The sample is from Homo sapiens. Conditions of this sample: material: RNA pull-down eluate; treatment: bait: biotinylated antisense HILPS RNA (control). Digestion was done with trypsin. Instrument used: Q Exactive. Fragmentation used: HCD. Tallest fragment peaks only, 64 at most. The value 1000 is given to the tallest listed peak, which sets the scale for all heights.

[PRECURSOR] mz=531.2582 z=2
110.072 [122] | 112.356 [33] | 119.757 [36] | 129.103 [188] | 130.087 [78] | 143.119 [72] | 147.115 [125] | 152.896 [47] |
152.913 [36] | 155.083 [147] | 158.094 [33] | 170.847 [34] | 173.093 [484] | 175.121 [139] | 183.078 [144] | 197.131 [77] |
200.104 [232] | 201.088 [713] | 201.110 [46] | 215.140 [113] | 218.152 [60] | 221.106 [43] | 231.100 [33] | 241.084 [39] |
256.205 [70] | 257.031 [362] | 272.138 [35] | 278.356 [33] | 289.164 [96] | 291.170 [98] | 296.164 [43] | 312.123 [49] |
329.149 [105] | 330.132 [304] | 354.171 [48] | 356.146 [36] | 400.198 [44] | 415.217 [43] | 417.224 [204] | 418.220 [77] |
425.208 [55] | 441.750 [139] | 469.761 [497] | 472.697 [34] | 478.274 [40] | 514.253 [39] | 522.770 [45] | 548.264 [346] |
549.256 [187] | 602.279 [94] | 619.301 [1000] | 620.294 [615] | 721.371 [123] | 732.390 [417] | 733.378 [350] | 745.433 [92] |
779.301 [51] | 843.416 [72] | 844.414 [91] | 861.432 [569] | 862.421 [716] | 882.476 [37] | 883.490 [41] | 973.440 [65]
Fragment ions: 158.094 y1-NH3; 173.093 a2; 175.121 y1; 183.078 b2-H2O; 201.088 b2; 272.138 y2-NH3; 289.164 y2; 312.123 b3-H2O; 330.132 b3; 400.198 y3-NH3; 417.224 y3; 425.208 b4-H2O; 514.253 b5; 548.264 y4; 602.279 y5-NH3; 619.301 y5; 732.390 y6; 843.416 y7-H2O; 861.432 y7; 973.440 y8-NH3
Peptide call: AQ(deam)EIAMQNR (95%)
Chemical formula: C42H72N14O16S; Share of listed intensity explained: 47%; Cleavages seen: 7 of 8; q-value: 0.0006